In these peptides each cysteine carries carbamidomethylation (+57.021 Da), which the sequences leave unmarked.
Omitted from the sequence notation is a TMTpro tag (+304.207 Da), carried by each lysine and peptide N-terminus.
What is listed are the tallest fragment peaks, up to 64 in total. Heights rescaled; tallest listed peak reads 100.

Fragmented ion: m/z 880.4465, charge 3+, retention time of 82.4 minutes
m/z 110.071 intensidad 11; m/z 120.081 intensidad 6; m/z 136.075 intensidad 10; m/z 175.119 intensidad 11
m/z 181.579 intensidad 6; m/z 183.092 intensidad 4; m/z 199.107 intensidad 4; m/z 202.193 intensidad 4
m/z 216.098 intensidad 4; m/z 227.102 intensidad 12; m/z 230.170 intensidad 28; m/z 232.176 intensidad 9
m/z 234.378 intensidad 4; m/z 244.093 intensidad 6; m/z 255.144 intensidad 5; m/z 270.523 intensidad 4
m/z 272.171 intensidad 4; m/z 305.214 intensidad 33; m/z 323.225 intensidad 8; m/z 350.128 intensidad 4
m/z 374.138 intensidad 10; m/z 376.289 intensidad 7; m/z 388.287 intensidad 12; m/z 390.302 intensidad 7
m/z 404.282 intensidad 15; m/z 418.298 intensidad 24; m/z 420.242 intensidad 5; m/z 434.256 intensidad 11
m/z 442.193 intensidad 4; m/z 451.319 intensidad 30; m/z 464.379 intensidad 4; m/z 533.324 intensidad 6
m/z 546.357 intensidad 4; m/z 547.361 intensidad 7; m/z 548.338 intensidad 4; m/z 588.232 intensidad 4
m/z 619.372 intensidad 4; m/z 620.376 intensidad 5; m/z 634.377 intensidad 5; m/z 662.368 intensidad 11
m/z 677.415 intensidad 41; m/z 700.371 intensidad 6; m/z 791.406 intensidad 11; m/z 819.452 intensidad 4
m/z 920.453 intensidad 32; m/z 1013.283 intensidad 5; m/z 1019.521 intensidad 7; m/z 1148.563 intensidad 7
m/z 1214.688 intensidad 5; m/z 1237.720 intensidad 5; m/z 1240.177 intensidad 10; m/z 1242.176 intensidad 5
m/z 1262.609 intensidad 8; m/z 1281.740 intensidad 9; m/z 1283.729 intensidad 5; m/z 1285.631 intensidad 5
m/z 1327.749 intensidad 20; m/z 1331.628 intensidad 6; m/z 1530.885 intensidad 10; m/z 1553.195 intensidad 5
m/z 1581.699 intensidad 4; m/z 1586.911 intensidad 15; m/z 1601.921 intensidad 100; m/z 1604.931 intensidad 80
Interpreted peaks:
451.319 y1 +K
677.415 y3 +PE
434.256 b1 +E
533.324 b2 +V
662.368 b3 +E
791.406 b4 +E
920.453 b5 +E
1019.521 b6 +V
1148.563 b7 +E
1262.609 b8 +N
634.377 a3
374.138 internal PEM(ox)
588.232 internal PEM(ox)VD
305.214 intact tag
Peptide: EVEEEVENPEM(ox)VDLPEK
Probability: 99%
Mods: oxidation on M11; Formula: C101[13C]14H185N21[15N]4O42S; Calculated mass: 2638.3181 Da; Precursor mass error: -0.2 ppm; Intensity explained: 28%; Cleavages seen: 10 of 16; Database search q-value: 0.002; Protein: Metastasis-associated protein MTA1 (Mta1, Q8K4B0); Location: 82-98; Observed mass: 2638.318 Da; Order taken from the database: P9-L14, P15-E16

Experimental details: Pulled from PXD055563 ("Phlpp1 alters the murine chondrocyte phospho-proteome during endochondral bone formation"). Source species: Mus musculus. Recorded for this sample: material: chondrocytes; extract: total protein (unenriched); fraction: 04. Digested with trypsin. MS/MS acquired on Orbitrap Fusion Lumos.